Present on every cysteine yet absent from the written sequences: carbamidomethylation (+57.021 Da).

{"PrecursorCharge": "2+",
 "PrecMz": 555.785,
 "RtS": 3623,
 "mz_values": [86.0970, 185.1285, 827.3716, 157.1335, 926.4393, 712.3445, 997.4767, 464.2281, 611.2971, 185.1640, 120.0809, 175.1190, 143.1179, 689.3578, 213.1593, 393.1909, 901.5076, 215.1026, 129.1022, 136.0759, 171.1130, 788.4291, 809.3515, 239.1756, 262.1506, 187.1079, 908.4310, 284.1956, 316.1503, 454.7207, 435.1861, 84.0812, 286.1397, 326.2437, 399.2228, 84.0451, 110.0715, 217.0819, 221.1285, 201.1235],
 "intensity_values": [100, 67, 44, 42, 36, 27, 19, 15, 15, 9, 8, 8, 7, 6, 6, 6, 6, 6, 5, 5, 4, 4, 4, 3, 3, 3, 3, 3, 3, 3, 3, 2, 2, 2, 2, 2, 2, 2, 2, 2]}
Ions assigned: 175.12 y1 +R | 262.15 y2 +S | 393.19 y3 +M | 464.23 y4 +A | 611.30 y5 +F | 712.34 y6 +T | 827.37 y7 +D | 926.44 y8 +V | 997.48 y9 +A | 185.13 b2 +IA | 284.20 b3 +V | 399.22 b4 +D | 908.43 y8-H2O | 454.72 y8-H2O^2 | 157.13 a2 | 143.12 internal AV-CO | 171.11 internal AV | 187.11 internal VD-CO | 215.10 internal VD | 217.08 internal DT | 286.14 internal AVD | 316.15 internal VDT | 435.19 internal DTFA | 86.10 imm(L/I) | 120.08 imm(F)
Likeliest peptide: IAVDTFAMSR, 0.99
Mods: none | Molecular formula: C48H79N13O15S | Intensity explained: 88% | Source protein: Leucine-rich repeat protein 1 virus receptor protein (GL50803_005795, A8BGG4) | Protein positions: 554-563 | Species: Giardia intestinalis | Order taken from the database: none

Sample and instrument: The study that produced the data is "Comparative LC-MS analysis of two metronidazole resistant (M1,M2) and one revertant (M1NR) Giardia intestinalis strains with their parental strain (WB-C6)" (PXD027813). Sample source (organism): Giardia lamblia ATCC 50803. The sample: material: trophozoite cells; medium: TYI-S-33; strain: WB-C6; genotype: parental, metronidazole sensitive. Digestion protease: trypsin. Instrument: Q Exactive Plus; fragmentation: HCD.